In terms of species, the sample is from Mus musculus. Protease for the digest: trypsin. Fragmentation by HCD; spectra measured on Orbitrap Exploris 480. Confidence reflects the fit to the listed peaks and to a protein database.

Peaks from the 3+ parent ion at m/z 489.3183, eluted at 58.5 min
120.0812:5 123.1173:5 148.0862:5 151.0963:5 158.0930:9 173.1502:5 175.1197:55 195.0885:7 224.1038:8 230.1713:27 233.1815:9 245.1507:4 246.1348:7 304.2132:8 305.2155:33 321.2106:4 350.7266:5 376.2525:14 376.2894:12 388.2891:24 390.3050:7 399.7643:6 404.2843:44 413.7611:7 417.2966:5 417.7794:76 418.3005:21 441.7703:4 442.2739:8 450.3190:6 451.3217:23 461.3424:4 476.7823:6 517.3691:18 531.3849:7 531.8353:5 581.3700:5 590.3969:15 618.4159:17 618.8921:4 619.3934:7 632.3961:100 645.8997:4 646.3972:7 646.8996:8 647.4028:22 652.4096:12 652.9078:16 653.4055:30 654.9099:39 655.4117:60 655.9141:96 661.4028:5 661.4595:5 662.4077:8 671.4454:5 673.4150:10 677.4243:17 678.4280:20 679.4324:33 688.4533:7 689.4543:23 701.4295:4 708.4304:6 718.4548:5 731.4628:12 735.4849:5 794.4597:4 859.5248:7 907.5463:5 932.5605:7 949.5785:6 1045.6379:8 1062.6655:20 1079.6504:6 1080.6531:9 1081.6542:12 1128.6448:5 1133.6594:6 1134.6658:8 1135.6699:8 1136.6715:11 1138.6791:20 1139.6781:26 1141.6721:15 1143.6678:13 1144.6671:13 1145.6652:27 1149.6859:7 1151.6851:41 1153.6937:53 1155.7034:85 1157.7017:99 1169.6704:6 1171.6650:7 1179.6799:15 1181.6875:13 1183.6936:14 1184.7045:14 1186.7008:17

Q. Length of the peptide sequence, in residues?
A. Number of residues: 7.

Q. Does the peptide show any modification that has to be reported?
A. Yes, a TMTpro tag on the N-terminus and a TMTpro tag on K6.

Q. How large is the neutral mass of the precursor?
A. 1464.933 Da; that is (m/z − 1.00728) times 3.

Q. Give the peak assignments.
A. 175.12 y1; 304.21 y2^2; 735.48 y3; 417.78 y4^2; 949.58 y5; 1062.67 y6; 531.84 y6^2; 404.28 b1; 517.37 b2; 632.40 b3; 731.46 b4; 859.52 b5; 158.09 y1-NH3; 590.40 y2-NH3; 718.45 y3-NH3; 932.56 y5-NH3; 1045.64 y6-NH3; 376.29 a1; 305.22 whole tag

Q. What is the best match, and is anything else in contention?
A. (+304.21)-VLDVQK(+304.21)R
Confidence in the match: very strong

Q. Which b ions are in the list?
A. b1, b2, b3, b4 and b5.